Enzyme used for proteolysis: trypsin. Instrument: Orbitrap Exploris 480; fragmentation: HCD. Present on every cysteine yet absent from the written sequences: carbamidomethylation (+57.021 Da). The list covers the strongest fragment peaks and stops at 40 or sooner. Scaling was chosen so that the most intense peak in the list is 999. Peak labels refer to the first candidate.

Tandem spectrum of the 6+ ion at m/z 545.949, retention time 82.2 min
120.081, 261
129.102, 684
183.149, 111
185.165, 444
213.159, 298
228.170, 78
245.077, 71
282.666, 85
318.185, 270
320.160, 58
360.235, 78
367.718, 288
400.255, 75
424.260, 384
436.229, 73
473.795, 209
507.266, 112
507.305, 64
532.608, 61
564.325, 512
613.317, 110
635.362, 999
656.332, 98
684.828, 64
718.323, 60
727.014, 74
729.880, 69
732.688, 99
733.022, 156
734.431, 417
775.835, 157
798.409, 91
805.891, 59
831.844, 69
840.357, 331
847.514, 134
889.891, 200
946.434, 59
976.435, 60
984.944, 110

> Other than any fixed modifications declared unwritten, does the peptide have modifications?
No reportable modification.

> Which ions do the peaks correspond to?
immonium F at 120.081; y(1)-H2O at 129.102; internal VL-CO at 185.165; internal VL at 213.159; b(2) at 228.170; internal DE at 245.077; y(5)++ at 282.666; y(6)++ at 318.185; internal TAF at 320.160; y(3) at 360.235; y(7)++ at 367.718; b(4) at 400.255; y(8)++ at 424.260; y(9)++ at 473.795; y(4) at 507.305; b(14)+++ at 532.608; y(5) at 564.325; b(16)+++ at 613.317; y(6) at 635.362; b(17)+++ at 656.332; b(13)++ at 729.880; b(19)+++ at 732.688; b(19)+++ iso1 at 733.022; y(7) at 734.431; b(14)++ at 798.409; y(8) at 847.514

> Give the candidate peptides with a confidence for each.
- KVTAFVPRDGCLNHIEENDEVLVAGFGRK (99%)